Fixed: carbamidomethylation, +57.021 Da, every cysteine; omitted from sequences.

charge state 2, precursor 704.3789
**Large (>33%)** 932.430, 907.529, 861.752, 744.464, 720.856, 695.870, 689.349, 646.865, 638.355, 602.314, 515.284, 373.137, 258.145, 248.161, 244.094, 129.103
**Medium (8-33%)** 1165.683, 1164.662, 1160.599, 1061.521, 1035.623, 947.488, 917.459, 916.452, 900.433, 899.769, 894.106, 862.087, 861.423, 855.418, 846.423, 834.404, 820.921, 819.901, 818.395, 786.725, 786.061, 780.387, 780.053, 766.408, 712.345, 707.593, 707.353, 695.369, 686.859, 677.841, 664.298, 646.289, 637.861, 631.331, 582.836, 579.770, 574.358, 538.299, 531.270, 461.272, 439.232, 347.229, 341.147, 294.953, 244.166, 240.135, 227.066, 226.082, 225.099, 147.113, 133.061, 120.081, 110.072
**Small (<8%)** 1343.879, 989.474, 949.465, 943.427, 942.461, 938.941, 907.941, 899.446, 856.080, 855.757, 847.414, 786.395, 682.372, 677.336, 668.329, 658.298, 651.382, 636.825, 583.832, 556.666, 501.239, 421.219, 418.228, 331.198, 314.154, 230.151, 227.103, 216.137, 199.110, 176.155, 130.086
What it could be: {"DQEKYGLLNVTK": 0.99}
PTMs: none
Elemental formula: C62H102N16O21
Mass error: +1.9 ppm
Matched intensity: 49%
Backbone bonds with an ion: 10 of 11
Protein: Rho GTPase-activating protein 12 (ARHGAP12, Q8IWW6)
Location: 463-474
Species: Homo sapiens
Neutral mass: 1406.743 Da
Stretches of unproven order: G6-L7
Peak annotations:
* 147.11 = y1
* 248.16 = y2
* 347.23 = y3
* 461.27 = y4
* 574.36 = y5
* 744.46 = y7
* 907.53 = y8
* 1035.62 = y9
* 1164.66 = y10
* 582.84 = y10^2
* 646.87 = y11^2
* 244.09 = b2
* 373.14 = b3
* 501.24 = b4
* 664.30 = b5
* 834.40 = b7
* 947.49 = b8
* 1061.52 = b9
* 531.27 = b9^2
* 1160.60 = b10
* 631.33 = b11^2
* 129.10 = y1-18
* 130.09 = y1-17
* 230.15 = y2-18
* 637.86 = y11-18^2
* 638.36 = y11-17^2
* 226.08 = b2-18
* 227.07 = b2-17
* 646.29 = b5-18
* 695.37 = prec-18^2
* 695.87 = prec-17^2
* 240.14 = int(EK-18)
* 258.15 = int(EK)

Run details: Sample from Homo sapiens. Protein digestion was performed with trypsin. The data were collected using HCD fragmentation.